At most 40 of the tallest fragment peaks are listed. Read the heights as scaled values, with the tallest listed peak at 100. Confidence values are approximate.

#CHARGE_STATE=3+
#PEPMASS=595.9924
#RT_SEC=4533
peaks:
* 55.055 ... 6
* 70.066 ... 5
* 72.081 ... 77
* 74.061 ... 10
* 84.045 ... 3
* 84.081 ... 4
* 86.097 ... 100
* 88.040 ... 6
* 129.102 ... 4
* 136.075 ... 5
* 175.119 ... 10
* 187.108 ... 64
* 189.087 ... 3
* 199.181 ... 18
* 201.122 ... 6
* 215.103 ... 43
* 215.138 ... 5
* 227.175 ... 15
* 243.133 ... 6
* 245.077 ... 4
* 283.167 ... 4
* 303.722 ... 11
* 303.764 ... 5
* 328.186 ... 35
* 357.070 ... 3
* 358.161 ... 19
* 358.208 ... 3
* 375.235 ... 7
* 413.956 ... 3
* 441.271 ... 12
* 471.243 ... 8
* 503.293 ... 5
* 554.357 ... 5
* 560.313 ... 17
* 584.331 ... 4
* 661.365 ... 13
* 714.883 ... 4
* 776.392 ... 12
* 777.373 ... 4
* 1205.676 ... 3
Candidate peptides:
- DVLILEDIVDTGQSLR, probability 99%
Modified residues: none
Precursor mass error: +1.9 ppm
Share of listed intensity explained: 88%
Bond coverage: 10 of 15
Protein's organism: Fructobacillus tropaeoli
Neutral mass: 1784.955 Da
Interpreted peaks: 72.08 immonium V | 74.06 immonium T | 84.05 immonium E-H2O | 86.10 immonium L/I | 88.04 a(1) | 175.12 y(1) | 187.11 a(2) | 199.18 internal LI-CO | 201.12 internal SL | 215.10 b(2) | 215.14 internal LE-CO | 227.18 internal LI | 243.13 internal LE | 245.08 internal ED | 328.19 b(3) | 358.16 internal LED | 358.21 y(3)-NH3 | 375.24 y(3) | 441.27 b(4) | 471.24 internal ILED | 503.29 y(4) | 554.36 b(5) | 560.31 y(5) | 661.37 y(6) | 776.39 y(7)

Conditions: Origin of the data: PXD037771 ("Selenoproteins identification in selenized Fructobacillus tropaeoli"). Origin (species): Fructobacillus tropaeoli. Cell-free extract separated by SEC (Superdex 200) with ICP-MS detection of Se; main peak collected, reduced (DTT), alkylated (iodoacetamide), trypsin digested on filter; nanoLC C18 90 min gradient, Q Exactive HF MS/MS. Protein digestion was performed with trypsin. The measurements used Q Exactive HF as the mass spectrometer and HCD for fragmentation.